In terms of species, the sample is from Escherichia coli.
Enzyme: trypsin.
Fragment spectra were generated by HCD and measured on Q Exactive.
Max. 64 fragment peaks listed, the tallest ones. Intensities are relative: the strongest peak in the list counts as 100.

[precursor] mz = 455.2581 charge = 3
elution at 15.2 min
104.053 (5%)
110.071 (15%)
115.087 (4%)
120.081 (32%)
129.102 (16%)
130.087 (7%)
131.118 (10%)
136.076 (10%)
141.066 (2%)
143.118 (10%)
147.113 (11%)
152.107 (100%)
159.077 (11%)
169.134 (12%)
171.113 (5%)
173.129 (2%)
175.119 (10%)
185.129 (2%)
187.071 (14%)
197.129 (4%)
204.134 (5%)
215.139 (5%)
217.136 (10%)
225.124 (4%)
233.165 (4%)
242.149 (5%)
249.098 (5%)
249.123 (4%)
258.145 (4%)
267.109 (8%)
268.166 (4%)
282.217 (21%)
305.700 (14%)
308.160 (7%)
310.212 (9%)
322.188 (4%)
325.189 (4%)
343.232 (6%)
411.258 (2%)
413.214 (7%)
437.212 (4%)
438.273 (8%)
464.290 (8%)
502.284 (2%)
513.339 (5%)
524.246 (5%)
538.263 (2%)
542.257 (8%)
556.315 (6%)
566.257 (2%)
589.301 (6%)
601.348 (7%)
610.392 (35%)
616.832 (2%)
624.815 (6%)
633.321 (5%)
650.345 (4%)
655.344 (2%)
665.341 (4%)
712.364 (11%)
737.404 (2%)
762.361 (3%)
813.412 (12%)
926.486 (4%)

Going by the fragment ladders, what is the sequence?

Taking the precursor at m/z 455.2581 with its charge of 3+, we get a neutral mass of 1362.752 Da.

For the y series, read from the C-terminus and start from water plus a proton (19.018):
y1 147.113: +128.095 = K
y3 413.214: +266.101 = a gap, perhaps E + H
y4 542.257: +129.043 = E
y5 655.344: +113.087 = L/I
y6 712.364: +57.020 = G
y7 813.412: +101.048 = T
y8 926.486: +113.074 = L/I
Subtracting the last y ion from MH+: 437.27 = residues left unassigned

b series from the N-terminal end, starting value H+ (1.007):
b2 242.149: +241.142 = a gap, perhaps L/I + Q
b ion 438.273: +196.124 = a gap, perhaps P + V

Sequence with mass gaps: <241.142><196.124>LTGLE<266.101>K. Mass does not tell L from I, so L stands for either.

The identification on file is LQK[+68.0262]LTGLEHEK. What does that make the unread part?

LQ accounts for the 241.142 gap (calc. 241.143).
K[+68.0262] accounts for the 196.124 gap (calc. 196.121).
HE accounts for the 266.101 gap (calc. 266.102).
The whole peptide comes to 1362.751 Da, against 1362.752 measured.

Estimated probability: 99%
Assigned peaks: imm. H 110.07, y1-18 129.10, y1-17 130.09, y1 147.11, b2-17 225.12, b2 242.15, y2-18 258.15, y3 413.21, b3 438.27, y4-18 524.25, y4 542.26, y10-18^2 616.83, y5 655.34, y6 712.36, y7 813.41, y8 926.49